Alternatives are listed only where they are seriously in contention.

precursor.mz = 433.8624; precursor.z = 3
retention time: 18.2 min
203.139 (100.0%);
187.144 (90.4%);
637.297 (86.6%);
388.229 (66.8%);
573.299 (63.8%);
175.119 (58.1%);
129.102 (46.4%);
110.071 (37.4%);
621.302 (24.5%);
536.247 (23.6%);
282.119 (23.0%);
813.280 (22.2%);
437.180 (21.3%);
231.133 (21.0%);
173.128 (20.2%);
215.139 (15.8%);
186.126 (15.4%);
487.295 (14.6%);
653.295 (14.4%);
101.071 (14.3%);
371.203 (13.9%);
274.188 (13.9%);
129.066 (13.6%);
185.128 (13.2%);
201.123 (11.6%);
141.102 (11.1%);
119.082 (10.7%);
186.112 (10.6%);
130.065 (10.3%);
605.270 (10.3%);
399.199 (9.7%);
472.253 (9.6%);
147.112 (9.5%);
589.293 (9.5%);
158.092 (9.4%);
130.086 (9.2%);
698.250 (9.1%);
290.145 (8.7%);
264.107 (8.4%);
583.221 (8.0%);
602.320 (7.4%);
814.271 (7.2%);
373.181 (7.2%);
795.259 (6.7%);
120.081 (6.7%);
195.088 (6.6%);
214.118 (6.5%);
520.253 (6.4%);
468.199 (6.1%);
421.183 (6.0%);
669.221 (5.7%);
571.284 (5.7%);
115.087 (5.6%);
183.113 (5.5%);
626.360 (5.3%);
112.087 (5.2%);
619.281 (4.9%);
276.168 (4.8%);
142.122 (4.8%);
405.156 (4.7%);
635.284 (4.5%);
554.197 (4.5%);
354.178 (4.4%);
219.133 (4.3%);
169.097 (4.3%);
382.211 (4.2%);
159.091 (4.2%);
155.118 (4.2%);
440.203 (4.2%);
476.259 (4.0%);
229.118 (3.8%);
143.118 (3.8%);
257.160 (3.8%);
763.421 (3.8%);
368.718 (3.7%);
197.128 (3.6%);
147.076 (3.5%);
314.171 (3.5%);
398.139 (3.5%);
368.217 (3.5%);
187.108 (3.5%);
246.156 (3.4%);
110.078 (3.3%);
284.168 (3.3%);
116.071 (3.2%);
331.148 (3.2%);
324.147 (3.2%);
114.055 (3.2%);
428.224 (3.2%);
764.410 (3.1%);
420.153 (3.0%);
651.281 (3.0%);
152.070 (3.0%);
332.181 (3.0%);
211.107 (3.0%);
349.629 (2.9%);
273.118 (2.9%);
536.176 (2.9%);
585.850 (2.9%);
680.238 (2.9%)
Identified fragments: 175.12 (y_1 +R) | 274.19 (y_2 +V) | 388.23 (y_3 +N) | 487.30 (y_4 +V) | 602.32 (y_5 +D) | 282.12 (b_3 +SGH) | 468.20 (b_4 +W) | 583.22 (b_5 +D) | 698.25 (b_6 +D) | 349.63 (b_6 2+) | 813.28 (b_7 +D) | 158.09 (y_1-NH3) | 257.16 (y_2-NH3) | 371.20 (y_3-NH3) | 264.11 (b_3-H2O) | 680.24 (b_6-H2O) | 795.26 (b_7-H2O) | 398.14 (b_7-H2O 2+) | 440.20 (a_4) | 554.20 (int(HWDD)) | 110.07 (imm(H)) | 112.09 (imm(R-NH3)) | 159.09 (imm(W))
Rank 1: SGHWDDDVNVR
Confidence in the match: very high
Other candidates: -
Modified residues: none
Theoretical neutral mass: 1298.5640 Da
Mass error: +1.1 ppm
Matched intensity: 27%
Cleavages seen: 8 of 10
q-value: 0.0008
Protein's organism: Pseudoramibacter alactolyticus
Neutral mass: 1298.565 Da
Order not fixed by the main ion series: S1-H3

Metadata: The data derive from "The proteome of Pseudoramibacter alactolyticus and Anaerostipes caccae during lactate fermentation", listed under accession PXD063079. The study's record names Anaerostipes caccae and Pseudoramibacter alactolyticus. Experimental condition: material: cells; time: mid-exponential phase. The digesting enzyme was trypsin. Setup: Q Exactive, HCD.